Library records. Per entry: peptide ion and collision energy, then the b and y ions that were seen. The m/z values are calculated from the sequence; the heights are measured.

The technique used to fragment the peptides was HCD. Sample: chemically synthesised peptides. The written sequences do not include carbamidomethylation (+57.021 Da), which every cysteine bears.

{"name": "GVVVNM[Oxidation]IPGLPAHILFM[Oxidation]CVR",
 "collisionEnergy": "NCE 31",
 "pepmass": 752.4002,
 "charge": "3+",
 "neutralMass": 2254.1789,
 "peak_mz": [157.097, 175.119, 256.166, 355.234, 434.218, 546.278, 581.253, 616.312, 630.323, 686.865, 715.376, 728.322, 763.902, 820.444, 841.406, 893.962, 950.983, 954.490, 1000.518, 1091.549, 1162.586, 1259.639, 1526.797],
 "i": [13, 5, 42, 4, 1, 5, 2, 3, 26, 3, 5, 7, 100, 13, 15, 4, 10, 9, 3, 4, 2, 17, 8],
 "ann": ["b2", "y1", "b3", "b4", "y3", "y8^2", "y4", "b6", "y10^2", "y11^2", "y12^2", "y5", "y13^2", "y14^2", "y6", "y15^2", "y16^2", "y7", "y17^2", "y8", "y9", "y10", "y13"]}

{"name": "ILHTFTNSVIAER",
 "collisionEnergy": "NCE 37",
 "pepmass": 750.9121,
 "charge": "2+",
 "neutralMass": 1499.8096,
 "peak_mz": [175.119, 304.162, 364.234, 375.199, 445.241, 465.282, 488.283, 587.351, 637.828, 674.383, 788.426, 889.474, 914.473, 1036.542, 1137.590, 1274.649],
 "i": [40, 4, 44, 11, 3, 4, 9, 7, 13, 14, 21, 43, 3, 88, 100, 15],
 "ann": ["y1", "y2", "b3", "y3", "y8^2", "b4", "y4", "y5", "y11^2", "y6", "y7", "y8", "b8", "y9", "y10", "y11"]}

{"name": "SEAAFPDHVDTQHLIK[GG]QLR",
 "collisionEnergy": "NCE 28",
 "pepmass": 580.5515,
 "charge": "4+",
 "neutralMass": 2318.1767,
 "peak_mz": [175.119, 217.082, 288.119, 359.156, 416.262, 442.787, 511.317, 534.634, 572.976, 605.327, 625.870, 654.350, 658.399, 678.029, 683.383, 701.708, 732.918, 771.484, 801.447, 858.961, 884.568, 907.487, 981.021, 1021.627],
 "i": [3, 67, 18, 4, 3, 3, 6, 11, 3, 89, 7, 54, 11, 25, 10, 100, 10, 19, 14, 11, 10, 68, 6, 4],
 "ann": ["y1", "b2", "b3", "b4", "y3", "y6^2", "y7^2", "y12^3", "y13^3", "y14^3", "y9^2", "y15^3", "y4", "y16^3", "y10^2", "y17^3", "y11^2", "y5", "y12^2", "y13^2", "y6", "y14^2", "y15^2", "y7"]}

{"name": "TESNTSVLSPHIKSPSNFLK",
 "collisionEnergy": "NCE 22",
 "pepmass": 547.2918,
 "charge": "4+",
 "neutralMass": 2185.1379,
 "peak_mz": [231.098, 423.243, 452.254, 489.949, 522.972, 533.220, 551.982, 585.665, 585.835, 620.252, 623.679, 634.362, 652.690, 677.878, 695.704, 719.321, 734.420, 783.954, 827.470, 877.994],
 "i": [41, 3, 3, 12, 6, 6, 6, 9, 6, 6, 6, 24, 68, 44, 6, 6, 100, 35, 24, 15],
 "ann": ["b2", "y11^3", "y12^3", "y13^3", "y14^3", "b5", "y15^3", "y16^3", "y10^2", "b6", "y17^3", "y11^2", "y18^3", "y12^2", "y19^3", "b7", "y13^2", "y14^2", "y15^2", "y16^2"]}

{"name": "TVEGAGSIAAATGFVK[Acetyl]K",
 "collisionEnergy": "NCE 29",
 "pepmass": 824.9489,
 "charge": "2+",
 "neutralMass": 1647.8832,
 "peak_mz": [147.113, 201.123, 317.218, 330.166, 416.287, 458.225, 515.246, 563.355, 602.278, 620.377, 721.424, 724.891, 792.461, 863.499, 934.536, 1047.620, 1134.652, 1191.673, 1262.710, 1319.732, 1448.774],
 "i": [12, 44, 40, 13, 12, 5, 4, 5, 4, 24, 39, 12, 45, 61, 100, 39, 22, 67, 6, 27, 20],
 "ann": ["y1", "b2", "y2", "b3", "y3", "b5", "b6", "y4", "b7", "y5", "y6", "y15^2", "y7", "y8", "y9", "y10", "y11", "y12", "y13", "y14", "y15"]}

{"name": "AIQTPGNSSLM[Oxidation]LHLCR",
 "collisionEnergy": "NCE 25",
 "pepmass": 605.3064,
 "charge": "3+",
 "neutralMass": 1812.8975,
 "peak_mz": [185.128, 313.187, 335.150, 414.235, 448.234, 523.268, 566.784, 585.293, 623.805, 652.316, 698.377, 700.842, 751.366, 815.395, 845.412, 1132.560],
 "i": [9, 10, 1, 9, 2, 1, 3, 3, 2, 5, 2, 100, 45, 15, 1, 1],
 "ann": ["b2", "b3", "y2", "b4", "y3", "y8^2", "y9^2", "y4", "y10^2", "y11^2", "y5", "y12^2", "y13^2", "y14^2", "y6", "y9"]}

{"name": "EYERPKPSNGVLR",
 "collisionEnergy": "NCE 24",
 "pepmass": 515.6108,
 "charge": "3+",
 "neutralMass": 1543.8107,
 "peak_mz": [175.119, 288.203, 293.113, 371.714, 387.271, 444.293, 450.732, 484.288, 494.248, 551.270, 558.336, 562.338, 578.257, 626.860, 629.315, 645.368, 685.857, 708.391, 742.421, 803.405],
 "i": [9, 6, 9, 100, 3, 28, 12, 22, 6, 3, 28, 22, 9, 66, 3, 28, 9, 16, 44, 44],
 "ann": ["y1", "y2", "b2", "y7^2", "y3", "y4", "b7^2", "y9^2", "b8^2", "b9^2", "y5", "y10^2", "b4", "y11^2", "b11^2", "y6", "b12^2", "y12^2", "y7", "b6"]}

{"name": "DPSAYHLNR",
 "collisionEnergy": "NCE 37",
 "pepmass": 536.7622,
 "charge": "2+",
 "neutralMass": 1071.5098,
 "peak_mz": [175.119, 213.087, 270.156, 289.162, 300.119, 351.688, 387.206, 402.246, 430.722, 479.249, 539.305, 702.368, 773.405, 860.437],
 "i": [26, 24, 30, 26, 16, 11, 12, 40, 16, 20, 65, 70, 59, 100],
 "ann": ["y1", "b2", "y4^2", "y2", "b3", "y5^2", "y6^2", "y3", "y7^2", "y8^2", "y4", "y5", "y6", "y7"]}

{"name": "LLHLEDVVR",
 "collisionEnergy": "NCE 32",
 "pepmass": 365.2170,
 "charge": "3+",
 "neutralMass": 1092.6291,
 "peak_mz": [175.119, 227.175, 274.187, 303.684, 361.198, 364.234, 373.256, 434.238, 477.318, 488.283, 490.780, 606.361, 617.325, 721.388, 730.409, 867.468],
 "i": [66, 2, 73, 1, 1, 68, 58, 68, 5, 44, 5, 3, 51, 6, 100, 4],
 "ann": ["y1", "b2", "y2", "b5^2", "b6^2", "b3", "y3", "y7^2", "b4", "y4", "y8^2", "b5", "y5", "b6", "y6", "y7"]}

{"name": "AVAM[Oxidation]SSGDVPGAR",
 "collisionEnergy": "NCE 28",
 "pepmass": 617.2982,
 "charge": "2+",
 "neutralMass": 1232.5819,
 "peak_mz": [171.113, 175.119, 242.150, 246.156, 303.178, 389.185, 400.230, 476.217, 496.727, 499.299, 532.245, 614.326, 671.347, 735.298, 758.379, 834.366, 845.411, 992.447, 1063.484],
 "i": [29, 18, 26, 1, 4, 9, 68, 2, 9, 37, 10, 9, 31, 3, 44, 4, 100, 15, 24],
 "ann": ["b2", "y1", "b3", "y2", "y3", "b4", "y4", "b5", "y10^2", "y5", "y11^2", "y6", "y7", "b8", "y8", "b9", "y9", "y10", "y11"]}

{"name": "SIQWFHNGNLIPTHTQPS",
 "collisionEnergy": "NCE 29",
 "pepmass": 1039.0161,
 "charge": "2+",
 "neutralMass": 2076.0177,
 "peak_mz": [106.050, 201.123, 203.103, 329.182, 331.161, 432.209, 515.261, 569.268, 662.330, 670.315, 708.355, 767.368, 781.889, 799.389, 823.415, 873.939, 874.929, 880.452, 913.432, 937.968, 938.958, 970.453, 986.495, 1084.496, 1164.601, 1197.580, 1278.644, 1310.664, 1415.703, 1508.765, 1562.771, 1748.850],
 "i": [4, 10, 22, 34, 7, 3, 23, 16, 9, 4, 10, 97, 3, 17, 13, 20, 8, 9, 11, 54, 6, 3, 4, 12, 9, 37, 14, 100, 16, 5, 8, 3],
 "ann": ["y1", "b2", "y2", "b3", "y3", "y4", "b4", "y5", "b5", "y6", "y13^2", "y7", "y14^2", "b6", "b14^2", "b15^2", "y15^2", "y8", "b7", "b16^2", "y16^2", "b8", "b17^2", "b9", "y11", "b10", "y12", "b11", "y13", "b13", "y14", "y15"]}